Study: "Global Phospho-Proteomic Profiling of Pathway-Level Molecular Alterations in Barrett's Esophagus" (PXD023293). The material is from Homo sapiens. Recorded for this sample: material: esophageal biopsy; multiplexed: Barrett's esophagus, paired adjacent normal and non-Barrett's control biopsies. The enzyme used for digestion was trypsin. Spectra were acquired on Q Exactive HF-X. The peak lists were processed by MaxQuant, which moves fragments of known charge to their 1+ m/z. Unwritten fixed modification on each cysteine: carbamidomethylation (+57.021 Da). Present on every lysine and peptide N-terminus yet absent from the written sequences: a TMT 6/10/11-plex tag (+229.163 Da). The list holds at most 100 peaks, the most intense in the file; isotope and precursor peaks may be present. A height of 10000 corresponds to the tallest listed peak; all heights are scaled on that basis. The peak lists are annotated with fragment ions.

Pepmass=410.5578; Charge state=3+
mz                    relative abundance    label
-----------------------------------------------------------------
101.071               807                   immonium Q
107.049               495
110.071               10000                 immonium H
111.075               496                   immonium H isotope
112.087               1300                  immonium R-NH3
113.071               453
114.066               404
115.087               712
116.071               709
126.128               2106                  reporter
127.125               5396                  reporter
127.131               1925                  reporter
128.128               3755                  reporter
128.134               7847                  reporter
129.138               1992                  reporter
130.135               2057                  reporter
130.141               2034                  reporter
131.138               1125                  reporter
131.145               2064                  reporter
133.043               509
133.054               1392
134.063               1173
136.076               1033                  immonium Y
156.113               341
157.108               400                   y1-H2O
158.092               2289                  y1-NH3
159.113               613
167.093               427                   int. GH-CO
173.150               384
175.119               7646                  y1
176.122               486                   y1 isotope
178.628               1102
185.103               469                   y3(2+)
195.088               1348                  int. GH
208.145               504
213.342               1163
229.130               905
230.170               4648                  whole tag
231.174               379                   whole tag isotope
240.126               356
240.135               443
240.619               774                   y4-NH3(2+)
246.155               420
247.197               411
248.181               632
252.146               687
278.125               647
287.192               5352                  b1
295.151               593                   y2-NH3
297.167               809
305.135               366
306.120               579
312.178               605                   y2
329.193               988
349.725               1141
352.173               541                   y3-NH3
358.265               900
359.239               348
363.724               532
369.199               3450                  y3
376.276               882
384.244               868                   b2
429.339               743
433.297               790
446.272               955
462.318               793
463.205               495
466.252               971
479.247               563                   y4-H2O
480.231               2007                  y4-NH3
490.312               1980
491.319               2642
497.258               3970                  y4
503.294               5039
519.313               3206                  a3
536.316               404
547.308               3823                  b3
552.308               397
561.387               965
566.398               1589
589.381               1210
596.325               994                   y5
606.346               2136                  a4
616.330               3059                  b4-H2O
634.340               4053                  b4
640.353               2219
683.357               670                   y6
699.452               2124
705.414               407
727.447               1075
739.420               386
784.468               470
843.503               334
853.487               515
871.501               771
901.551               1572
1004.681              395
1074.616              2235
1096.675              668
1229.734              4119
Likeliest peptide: GPYSVQGHR
Probability correct: 99%
Not ruled out: none
Chemical formula: C51[13C]4H85N16[15N]O15 | Calculated mass: 1228.6516 Da | Mass error: +0.0 ppm | Share of listed intensity explained: 63% | From protein: Lysine-specific demethylase 3B (KDM3B, Q7LBC6) | Protein positions: 194-202 | Protein's organism: Homo sapiens | Measured neutral mass: 1228.652 Da | Residues whose order the peaks leave open: none